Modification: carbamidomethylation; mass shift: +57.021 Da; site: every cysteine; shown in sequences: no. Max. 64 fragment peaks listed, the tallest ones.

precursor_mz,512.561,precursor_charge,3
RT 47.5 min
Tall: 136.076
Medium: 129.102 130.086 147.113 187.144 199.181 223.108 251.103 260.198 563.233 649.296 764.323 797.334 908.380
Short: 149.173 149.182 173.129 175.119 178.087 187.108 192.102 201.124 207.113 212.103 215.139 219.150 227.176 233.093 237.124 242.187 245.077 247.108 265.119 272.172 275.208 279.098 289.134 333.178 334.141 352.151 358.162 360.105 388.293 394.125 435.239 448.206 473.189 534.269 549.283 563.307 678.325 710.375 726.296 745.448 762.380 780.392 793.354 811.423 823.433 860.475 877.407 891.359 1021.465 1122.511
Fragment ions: {"147.113": "y1", "275.208": "y2", "435.239": "y3", "549.283": "y4", "678.325": "y5", "793.354": "y6", "908.380": "y7", "1021.465": "y8", "1122.511": "y9", "251.103": "b2", "129.102": "y1-H2O", "130.086": "y1-NH3", "891.359": "y7-NH3", "233.093": "b2-H2O", "223.108": "a2", "187.144": "internal-TI-CO", "215.139": "internal-TI", "237.124": "internal-YT-CO", "245.077": "internal-DE", "247.108": "internal-YT-H2O", "265.119": "internal-YT", "289.134": "internal-CK", "334.141": "internal-SYT-H2O", "352.151": "internal-SYT", "360.105": "internal-DDE", "473.189": "internal-IDDE", "136.076": "immonium Y"}
Plausible peptides:
  YSYTIDDENCKK 99%
Modifications: only the fixed ones; Formula: C65H98N16O25S; Calculated mass: 1534.6610 Da; Explained intensity: 57%; Backbone bonds with an ion: 10 of 11; Neutral mass: 1534.661 Da

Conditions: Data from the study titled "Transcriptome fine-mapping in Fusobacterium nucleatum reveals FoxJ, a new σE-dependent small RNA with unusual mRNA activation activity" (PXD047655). Organism of origin: Fusobacterium nucleatum subsp. nucleatum ATCC 23726. Recorded for this sample: strain: ATCC 23726; material: cells; genome: NZ_CP028109.1. enzyme=trypsin. Peptides were fragmented with HCD and the spectra were recorded on Orbitrap Fusion.